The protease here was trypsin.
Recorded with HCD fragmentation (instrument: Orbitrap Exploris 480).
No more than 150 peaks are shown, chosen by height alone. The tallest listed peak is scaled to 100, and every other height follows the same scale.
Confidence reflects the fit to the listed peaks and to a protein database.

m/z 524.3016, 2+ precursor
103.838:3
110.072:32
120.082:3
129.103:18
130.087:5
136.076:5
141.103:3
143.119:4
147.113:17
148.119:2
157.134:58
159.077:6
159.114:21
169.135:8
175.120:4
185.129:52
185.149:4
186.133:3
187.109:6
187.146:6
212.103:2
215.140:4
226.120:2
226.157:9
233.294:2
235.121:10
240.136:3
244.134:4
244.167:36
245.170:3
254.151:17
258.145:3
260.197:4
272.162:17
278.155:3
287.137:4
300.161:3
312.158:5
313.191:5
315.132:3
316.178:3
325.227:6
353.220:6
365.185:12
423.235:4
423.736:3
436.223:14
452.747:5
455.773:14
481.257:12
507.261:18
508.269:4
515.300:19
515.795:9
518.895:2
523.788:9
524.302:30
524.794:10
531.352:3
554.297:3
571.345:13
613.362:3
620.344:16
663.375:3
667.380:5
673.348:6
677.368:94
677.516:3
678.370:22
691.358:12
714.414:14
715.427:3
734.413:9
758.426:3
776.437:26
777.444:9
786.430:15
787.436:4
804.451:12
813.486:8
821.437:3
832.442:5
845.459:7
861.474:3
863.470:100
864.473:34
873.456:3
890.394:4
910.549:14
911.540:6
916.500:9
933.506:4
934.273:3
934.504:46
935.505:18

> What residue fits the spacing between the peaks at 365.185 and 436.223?
Difference 71.038, in line with alanine (A) (residue mass 71.037).

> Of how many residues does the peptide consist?
Number of residues: 11.

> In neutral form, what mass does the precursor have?
The expression (m/z − 1.00728) × 2 evaluates to 1046.589 Da.

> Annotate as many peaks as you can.
147.11 is y1; 278.16 is y2; 365.19 is y3; 436.22 is y4; 507.26 is y5; 620.34 is y6; 677.37 is y7; 776.44 is y8; 863.47 is y9; 934.50 is y10; 185.13 is b2; 272.16 is b3; 129.10 is y1-H2O; 130.09 is y1-NH3; 758.43 is y8-H2O; 845.46 is y9-H2O; 423.24 is y9-H2O++; 916.50 is y10-H2O; 254.15 is b3-H2O; 353.22 is b4-H2O; 157.13 is a2; 244.17 is a3; 515.30 is precursor-H2O++; 524.30 is precursor++; 159.08 is int AS; 159.11 is int SV-CO; 187.11 is int SV; 240.14 is int ASV-H2O; 258.15 is int ASV; 313.19 is int GLAA; 148.12 is y1 isotope; 186.13 is b2 isotope; 245.17 is a3 isotope; 423.74 is y9-H2O++ isotope; 508.27 is y5 isotope; 678.37 is y7 isotope; 777.44 is y8 isotope; 864.47 is y9 isotope; 935.51 is y10 isotope

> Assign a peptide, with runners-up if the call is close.
IASVGLAASMK (99%)

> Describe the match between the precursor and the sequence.
Calc. m/z 524.2970, error +8.8 ppm.

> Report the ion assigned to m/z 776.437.
You are looking at y8 at m/z 776.437, which corresponds to the last 8 residues (VGLAASMK), charge 1+.

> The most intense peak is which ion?
What appears at m/z 863.470 is y9, namely the last 9 residues (SVGLAASMK), charge 1+.